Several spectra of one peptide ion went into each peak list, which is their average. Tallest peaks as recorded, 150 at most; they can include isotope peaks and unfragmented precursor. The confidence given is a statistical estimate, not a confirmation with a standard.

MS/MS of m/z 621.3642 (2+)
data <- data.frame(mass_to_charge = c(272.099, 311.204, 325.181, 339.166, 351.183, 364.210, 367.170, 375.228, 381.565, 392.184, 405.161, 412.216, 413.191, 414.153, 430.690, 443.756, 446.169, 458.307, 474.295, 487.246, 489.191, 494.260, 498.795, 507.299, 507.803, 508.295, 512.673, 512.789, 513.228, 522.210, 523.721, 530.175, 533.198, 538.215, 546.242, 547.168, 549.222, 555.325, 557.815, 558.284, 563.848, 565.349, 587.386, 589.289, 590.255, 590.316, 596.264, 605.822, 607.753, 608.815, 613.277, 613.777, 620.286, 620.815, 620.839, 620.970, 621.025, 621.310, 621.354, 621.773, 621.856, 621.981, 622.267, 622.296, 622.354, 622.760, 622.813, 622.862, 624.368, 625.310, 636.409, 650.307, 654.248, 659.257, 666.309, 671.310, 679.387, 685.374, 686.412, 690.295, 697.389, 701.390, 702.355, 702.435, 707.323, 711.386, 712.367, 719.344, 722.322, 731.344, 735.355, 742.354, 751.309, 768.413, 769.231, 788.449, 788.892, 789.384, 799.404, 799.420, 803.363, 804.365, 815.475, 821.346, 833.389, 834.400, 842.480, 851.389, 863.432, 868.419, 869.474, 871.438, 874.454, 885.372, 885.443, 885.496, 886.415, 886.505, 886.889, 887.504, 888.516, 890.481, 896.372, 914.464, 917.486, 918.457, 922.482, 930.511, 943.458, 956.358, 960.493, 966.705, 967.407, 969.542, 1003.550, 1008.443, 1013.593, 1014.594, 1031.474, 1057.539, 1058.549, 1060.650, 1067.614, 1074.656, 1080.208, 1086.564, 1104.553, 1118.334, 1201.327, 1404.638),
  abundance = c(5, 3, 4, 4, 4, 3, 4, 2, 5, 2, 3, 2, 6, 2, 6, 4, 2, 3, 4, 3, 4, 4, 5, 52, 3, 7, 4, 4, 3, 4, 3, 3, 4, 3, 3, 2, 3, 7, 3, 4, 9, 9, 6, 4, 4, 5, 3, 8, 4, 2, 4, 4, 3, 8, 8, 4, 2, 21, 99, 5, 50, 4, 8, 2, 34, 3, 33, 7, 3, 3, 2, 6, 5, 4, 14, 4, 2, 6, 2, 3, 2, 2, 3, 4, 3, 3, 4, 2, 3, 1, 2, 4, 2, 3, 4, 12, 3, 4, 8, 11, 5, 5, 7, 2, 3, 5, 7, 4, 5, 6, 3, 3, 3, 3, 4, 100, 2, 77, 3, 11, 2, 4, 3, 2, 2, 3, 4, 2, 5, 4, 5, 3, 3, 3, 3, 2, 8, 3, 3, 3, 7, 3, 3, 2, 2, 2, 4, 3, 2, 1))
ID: DIKPSNLVVTR (0.99)
Mods: none
Elemental formula: C54H96N16O17
Theoretical neutral mass: 1240.7139 Da
Bonds covered: 7 of 10
Residues the ladder does not order: S5-N6, V9-R11
Identified fragments: 885.496 is y8 | 621.354 is prec²⁺ | 886.505 is y8 13C | 507.299 is y9²⁺ | 621.856 is prec²⁺ 13C | 788.449 is y7 | 887.504 is y8 13C2 | 563.848 is y10²⁺ | 1013.593 is y9 | 555.325 is y10-NH3²⁺ | 587.386 is y5 | 474.295 is y4 | 507.803 is y9²⁺ 13C | 768.413 is b7 | 1014.594 is y9 13C | 375.228 is y3 | 412.216 is internal-PSNL | 888.516 is y8 13C3

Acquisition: The specimen is from Zea mays. Tandem mass spectra were obtained by CID.